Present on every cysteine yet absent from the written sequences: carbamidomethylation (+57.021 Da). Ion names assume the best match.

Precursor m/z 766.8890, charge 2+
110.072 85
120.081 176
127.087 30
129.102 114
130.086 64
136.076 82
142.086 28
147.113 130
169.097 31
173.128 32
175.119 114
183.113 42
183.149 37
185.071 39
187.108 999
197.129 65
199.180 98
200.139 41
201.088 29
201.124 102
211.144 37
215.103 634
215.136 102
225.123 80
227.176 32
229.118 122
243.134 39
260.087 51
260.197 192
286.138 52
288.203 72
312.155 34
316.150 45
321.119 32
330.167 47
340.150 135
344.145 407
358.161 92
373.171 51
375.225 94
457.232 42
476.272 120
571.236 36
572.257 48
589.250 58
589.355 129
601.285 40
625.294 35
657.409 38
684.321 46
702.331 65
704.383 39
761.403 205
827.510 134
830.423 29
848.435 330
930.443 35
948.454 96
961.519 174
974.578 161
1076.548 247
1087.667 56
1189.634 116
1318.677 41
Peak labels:
mz,ion
129.102,y1-H2O
130.086,y1-NH3
147.113,y1
173.128,int(LS-CO)
183.113,int(LS-H2O)
187.108,a2
201.124,int(LS)
215.103,b2
225.123,int(EL-H2O)
229.118,int(VE)
243.134,int(EL)
260.087,int(SGD)
260.197,y2
286.138,int(GDL)
312.155,int(DLT-H2O)
316.150,a3
330.167,int(DLT)
340.150,int(ELD-H2O)
344.145,b3
358.161,int(ELD)
373.171,int(DLSG)
375.225,y3
457.232,b4
476.272,y4
572.257,b5
589.355,y5
704.383,y6
761.403,y7
830.423,y8-H2O
848.435,y8
961.519,y9
1076.548,y10
1189.634,y11
1318.677,y12
Leading candidate: DVELDLSGDLTDLK
Confidence in the match: 99%
Modifications: none
Calculated monoisotopic mass: 1531.7617 Da
Intensity explained: 72%
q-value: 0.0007
From protein: Rho GDP-dissociation inhibitor 3 (LOC118264084, A0A9R0EGF1)
Protein's organism: Spodoptera frugiperda
Neutral mass: 1531.763 Da
Peptide ends: one end was not made by the enzyme

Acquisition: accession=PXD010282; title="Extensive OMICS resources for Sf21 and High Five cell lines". Species listed for the study: Spodoptera frugiperda and Trichoplusia ni. The sample: strain: Sf21; material: cells; extract: tryptic peptides, high pH reversed-phase prefractionated; method: MaxQuant Andromeda peak list, HCD FTMS. Proteolysis: trypsin. Fragment peaks have been charge-reduced to 1+ wherever their charge could be determined.